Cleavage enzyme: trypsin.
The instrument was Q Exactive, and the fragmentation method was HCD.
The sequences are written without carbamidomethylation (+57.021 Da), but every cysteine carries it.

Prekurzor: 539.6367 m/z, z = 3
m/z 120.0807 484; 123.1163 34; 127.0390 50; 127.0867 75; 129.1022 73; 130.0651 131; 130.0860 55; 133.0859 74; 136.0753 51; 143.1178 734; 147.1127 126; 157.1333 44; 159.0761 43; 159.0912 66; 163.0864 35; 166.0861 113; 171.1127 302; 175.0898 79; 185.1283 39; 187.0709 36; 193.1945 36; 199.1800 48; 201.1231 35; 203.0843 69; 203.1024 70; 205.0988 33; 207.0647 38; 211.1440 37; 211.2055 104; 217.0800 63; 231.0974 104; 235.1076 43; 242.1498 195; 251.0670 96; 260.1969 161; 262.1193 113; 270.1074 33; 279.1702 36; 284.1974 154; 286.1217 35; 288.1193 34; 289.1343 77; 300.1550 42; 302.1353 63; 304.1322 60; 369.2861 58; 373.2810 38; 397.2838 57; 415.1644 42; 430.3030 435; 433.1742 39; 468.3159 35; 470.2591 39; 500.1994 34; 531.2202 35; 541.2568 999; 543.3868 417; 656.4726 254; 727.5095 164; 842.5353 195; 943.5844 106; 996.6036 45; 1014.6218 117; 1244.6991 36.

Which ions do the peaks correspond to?
129.1022	y1-H2O
130.0860	y1-NH3
143.1178	a2
147.1127	y1
157.1333	int IA-CO
159.0761	int DA-CO
171.1127	b2
175.0898	int AM-CO
185.1283	int IA
187.0709	int DA
203.0843	int AM
203.1024	int TE-CO
217.0800	int TD
231.0974	int TE
242.1498	b3
260.1969	y2
270.1074	int ATD-H2O
284.1974	int LIG
286.1217	int AMT-H2O
288.1193	int ATD
300.1550	int DAL
302.1353	int TEA
304.1322	int AMT
373.2810	y3
397.2838	int LIGL
430.3030	y4
433.1742	int AMTE
543.3868	y5
656.4726	y6
727.5095	y7
842.5353	y8
943.5844	y9
996.6036	y10-H2O
1014.6218	y10
1244.6991	y12

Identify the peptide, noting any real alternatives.
GIAMTEATDALIGLIK 99%